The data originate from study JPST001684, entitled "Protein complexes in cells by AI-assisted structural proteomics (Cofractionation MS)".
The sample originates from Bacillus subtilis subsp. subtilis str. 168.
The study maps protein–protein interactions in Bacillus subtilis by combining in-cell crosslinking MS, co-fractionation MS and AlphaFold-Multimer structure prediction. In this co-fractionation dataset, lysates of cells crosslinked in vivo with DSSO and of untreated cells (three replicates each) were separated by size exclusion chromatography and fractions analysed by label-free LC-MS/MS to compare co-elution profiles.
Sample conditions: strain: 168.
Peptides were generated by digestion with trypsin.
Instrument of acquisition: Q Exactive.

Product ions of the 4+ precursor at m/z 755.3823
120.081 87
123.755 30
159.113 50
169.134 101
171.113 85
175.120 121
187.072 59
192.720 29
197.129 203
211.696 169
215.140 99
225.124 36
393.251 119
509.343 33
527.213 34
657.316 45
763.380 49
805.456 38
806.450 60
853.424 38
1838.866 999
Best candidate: ELDGELPVLTLPTDYSRPAVQTFEGDR
Assignment confidence: 0.60
Other candidates: nothing close
Precursor neutral mass: 3017.500 Da
Fragment ions: 175.120 (y1), 763.380 (y13²⁺), 1838.866 (y16), 657.316 (b6), 853.424 (b8), 225.124 (b2-H2O), 215.140 (a2), 169.134 (int PV-CO), 171.113 (int AV), 187.072 (int GE), 197.129 (int PV), 120.081 (F immonium)